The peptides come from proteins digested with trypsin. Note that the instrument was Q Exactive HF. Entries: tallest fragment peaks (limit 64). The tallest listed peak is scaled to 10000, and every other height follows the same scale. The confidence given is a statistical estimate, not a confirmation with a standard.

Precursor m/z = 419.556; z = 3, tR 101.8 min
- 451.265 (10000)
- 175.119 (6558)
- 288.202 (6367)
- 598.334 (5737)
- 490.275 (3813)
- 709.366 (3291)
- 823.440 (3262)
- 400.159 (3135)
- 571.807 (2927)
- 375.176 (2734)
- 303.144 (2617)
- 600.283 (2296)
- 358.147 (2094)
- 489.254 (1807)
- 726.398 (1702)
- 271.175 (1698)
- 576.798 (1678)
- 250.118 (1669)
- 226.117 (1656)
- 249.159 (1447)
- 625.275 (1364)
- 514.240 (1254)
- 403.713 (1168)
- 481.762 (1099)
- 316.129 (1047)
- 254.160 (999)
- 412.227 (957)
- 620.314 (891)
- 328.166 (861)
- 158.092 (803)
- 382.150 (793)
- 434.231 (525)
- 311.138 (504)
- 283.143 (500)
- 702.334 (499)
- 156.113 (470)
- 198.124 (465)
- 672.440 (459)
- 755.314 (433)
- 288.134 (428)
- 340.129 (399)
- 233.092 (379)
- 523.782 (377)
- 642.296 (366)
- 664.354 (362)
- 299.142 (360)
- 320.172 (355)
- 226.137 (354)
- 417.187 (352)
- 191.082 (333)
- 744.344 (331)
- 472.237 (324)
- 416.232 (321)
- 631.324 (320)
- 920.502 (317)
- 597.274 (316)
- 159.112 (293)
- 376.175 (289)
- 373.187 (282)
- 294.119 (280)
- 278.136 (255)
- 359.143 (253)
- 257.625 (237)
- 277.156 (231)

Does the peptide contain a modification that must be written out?
No reportable modification.

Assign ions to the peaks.
175.119 y1 +R, 288.202 y2 +I, 451.265 y3 +Y, 226.137 y3^2+, 598.334 y4 +F, 726.398 y5 +Q, 823.440 y6 +P, 412.227 y6^2+, 490.275 y7^2+ +R, 571.807 y8^2+ +Y, 158.092 y1-NH3, 271.175 y2-NH3, 709.366 y5-NH3, 403.713 y6-NH3^2+, 481.762 y7-NH3^2+, 417.187 b3-NH3, 514.240 b4-NH3, 257.625 b4-NH3^2+, 642.296 b5-NH3, 250.118 a2, 198.124 internal PQ-CO, 226.117 internal PQ, 249.159 internal YI-CO, 254.160 internal RP, 277.156 internal YI, 283.143 internal FY-CO, 311.138 internal FY, 320.172 internal YR, 373.187 internal PQF

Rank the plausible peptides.
NYRPQFYIR
How sure: very strong

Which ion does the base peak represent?
The identity of the m/z 451.265 peak is y3: the last 3 residues (YIR), charge 1+.

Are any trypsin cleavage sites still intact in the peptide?
Missed sites: 0.

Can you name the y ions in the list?
y1, y2, y3, y4, y5, y6, y7 and y8.

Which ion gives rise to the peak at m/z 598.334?
What appears at m/z 598.334 is y4, namely the last 4 residues (FYIR), charge 1+.